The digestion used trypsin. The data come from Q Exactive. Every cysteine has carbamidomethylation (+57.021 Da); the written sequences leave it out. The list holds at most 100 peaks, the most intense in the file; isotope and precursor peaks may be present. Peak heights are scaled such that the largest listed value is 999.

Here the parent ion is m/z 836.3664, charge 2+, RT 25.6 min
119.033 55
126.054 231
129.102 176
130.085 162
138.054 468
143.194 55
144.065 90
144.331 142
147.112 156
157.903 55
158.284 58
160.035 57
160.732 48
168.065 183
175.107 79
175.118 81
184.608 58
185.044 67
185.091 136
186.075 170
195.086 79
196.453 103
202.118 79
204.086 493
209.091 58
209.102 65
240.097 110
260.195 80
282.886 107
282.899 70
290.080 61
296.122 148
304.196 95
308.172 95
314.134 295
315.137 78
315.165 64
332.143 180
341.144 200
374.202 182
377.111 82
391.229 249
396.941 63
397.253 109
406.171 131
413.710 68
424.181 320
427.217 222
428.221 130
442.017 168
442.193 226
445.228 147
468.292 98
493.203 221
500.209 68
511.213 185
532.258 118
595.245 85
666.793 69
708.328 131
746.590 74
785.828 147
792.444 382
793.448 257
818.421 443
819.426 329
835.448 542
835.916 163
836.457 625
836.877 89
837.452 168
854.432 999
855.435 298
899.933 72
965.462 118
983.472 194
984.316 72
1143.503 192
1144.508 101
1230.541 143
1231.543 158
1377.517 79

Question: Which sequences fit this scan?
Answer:
* [Gln->pyro-Glu]-QQTTSCEPSSDAHIK (prob. 0.99)

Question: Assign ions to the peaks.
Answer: y1-H2O+ 129.102 | y1-NH3+ 130.085 | y1+ 147.112 | b2+ 240.097 | y2+ 260.195 | EPS-H2O internal 296.122 | EPS internal 314.134 | EPS internal isotope 315.137 | b3+ 341.144 | SCE internal 377.111 | y3+ 397.253 | b4-H2O+ 424.181 | b4+ 442.193 | y4+ 468.292 | b5-H2O+ 511.213 | PSSDAH internal 595.245 | y8+ 854.432 | y8+ isotope 855.435 | y9-H2O+ 965.462 | y9+ 983.472 | y10+ 1143.503 | y10+ isotope 1144.508 | y11+ 1230.541 | y11+ isotope 1231.543

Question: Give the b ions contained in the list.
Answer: b2, b3 and b4.

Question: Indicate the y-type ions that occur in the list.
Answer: y1, y2, y3, y4, y8, y9, y10 and y11.

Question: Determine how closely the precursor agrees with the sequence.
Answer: m/z calculated: 836.3676. Resulting error: -1.4 ppm.

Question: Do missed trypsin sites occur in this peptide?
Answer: No missed cleavages.